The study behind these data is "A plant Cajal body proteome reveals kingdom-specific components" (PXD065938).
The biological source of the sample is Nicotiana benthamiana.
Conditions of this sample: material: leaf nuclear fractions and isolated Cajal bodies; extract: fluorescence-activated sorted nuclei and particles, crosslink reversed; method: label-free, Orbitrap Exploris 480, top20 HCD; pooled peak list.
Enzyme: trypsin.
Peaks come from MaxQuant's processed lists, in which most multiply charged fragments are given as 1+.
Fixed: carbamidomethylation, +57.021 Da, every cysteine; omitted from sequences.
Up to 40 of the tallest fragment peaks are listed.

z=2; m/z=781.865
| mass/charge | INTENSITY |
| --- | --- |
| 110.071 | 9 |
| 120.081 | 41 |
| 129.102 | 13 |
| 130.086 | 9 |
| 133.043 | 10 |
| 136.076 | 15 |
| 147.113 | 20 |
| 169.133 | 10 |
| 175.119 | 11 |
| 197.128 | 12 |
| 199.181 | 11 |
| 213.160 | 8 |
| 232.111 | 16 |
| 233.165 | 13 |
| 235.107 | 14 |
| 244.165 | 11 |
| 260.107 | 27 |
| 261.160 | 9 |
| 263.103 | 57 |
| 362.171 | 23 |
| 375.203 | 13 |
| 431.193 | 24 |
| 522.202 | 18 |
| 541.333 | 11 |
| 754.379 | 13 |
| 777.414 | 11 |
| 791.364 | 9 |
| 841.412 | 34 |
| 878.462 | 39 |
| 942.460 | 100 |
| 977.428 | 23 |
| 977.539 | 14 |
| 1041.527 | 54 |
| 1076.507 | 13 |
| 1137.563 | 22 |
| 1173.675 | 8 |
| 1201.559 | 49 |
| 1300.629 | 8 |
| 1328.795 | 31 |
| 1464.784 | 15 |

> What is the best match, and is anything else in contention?
  FDVCVTSFEM(+15.99)AIK (confidence 99%)

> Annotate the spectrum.
- y1, 147.11
- y6, 754.38
- y7, 841.41
- y8, 942.46
- y9, 1041.53
- y10, 1201.56
- y11, 1300.63
- b2, 263.10
- b3, 362.17
- b4, 522.20
- y1-H2O, 129.10
- y1-NH3, 130.09
- y7-CH4SO, 777.41
- y8-CH4SO, 878.46
- y10-CH4SO, 1137.56
- a2, 235.11
- internal VC-CO, 232.11
- internal VC, 260.11
- immonium F, 120.08
- immonium C(cam), 133.04